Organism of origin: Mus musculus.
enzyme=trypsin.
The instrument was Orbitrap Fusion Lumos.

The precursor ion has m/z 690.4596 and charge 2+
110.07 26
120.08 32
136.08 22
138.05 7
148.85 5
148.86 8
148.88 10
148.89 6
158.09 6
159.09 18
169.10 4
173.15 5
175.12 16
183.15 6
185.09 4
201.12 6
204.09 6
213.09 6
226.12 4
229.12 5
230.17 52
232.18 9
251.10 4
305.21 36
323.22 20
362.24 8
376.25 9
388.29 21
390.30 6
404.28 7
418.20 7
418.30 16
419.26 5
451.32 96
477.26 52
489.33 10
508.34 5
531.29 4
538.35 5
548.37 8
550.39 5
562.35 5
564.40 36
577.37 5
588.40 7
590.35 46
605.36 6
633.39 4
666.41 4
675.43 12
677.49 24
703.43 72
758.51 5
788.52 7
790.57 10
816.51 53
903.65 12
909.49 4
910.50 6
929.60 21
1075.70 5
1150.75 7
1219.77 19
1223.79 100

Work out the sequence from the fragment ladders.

The neutral mass calculated from the precursor m/z 690.4596 and charge 2+ is 1378.905 Da.

y series, read from the C-terminus, starting from water plus a proton (19.018):
y1 451.32: +432.30 = K(+304.21)
y2 564.40: +113.08 = L/I
y3 677.49: +113.09 = L/I
y4 790.57: +113.08 = L/I
y5 903.65: +113.08 = L/I
Delta (MH+ - last y): 476.26 = a gap (could be D + G, after taking off the terminal +304.21, in either order)

From a start of one proton (1.007), the b ions read from the N-terminal end:
b1 362.24: +361.23 = G with the terminal +304.21
b2 477.26: +115.02 = D
b3 590.35: +113.09 = L/I
b4 703.43: +113.08 = L/I
b5 816.51: +113.08 = L/I
b6 929.60: +113.09 = L/I
The gap from the last b ion to the whole peptide (MH+, less water) is 432.30, which corresponds to K(+304.21)

It matches (+304.21)-GDLLLLK(+304.21), which is 1378.904 Da by calculation. The masses do not tell L from I, so that choice is not read from the ladders.

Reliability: 0.99
Labelled peaks: 451.32 [y1+], 564.40 [y2+], 677.49 [y3+], 790.57 [y4+], 903.65 [y5+], 362.24 [b1+], 477.26 [b2+], 590.35 [b3+], 703.43 [b4+], 816.51 [b5+], 929.60 [b6+], 562.35 [a3+], 675.43 [a4+], 788.52 [a5+], 201.12 [int DL-CO], 229.12 [int DL], 305.21 [whole tag]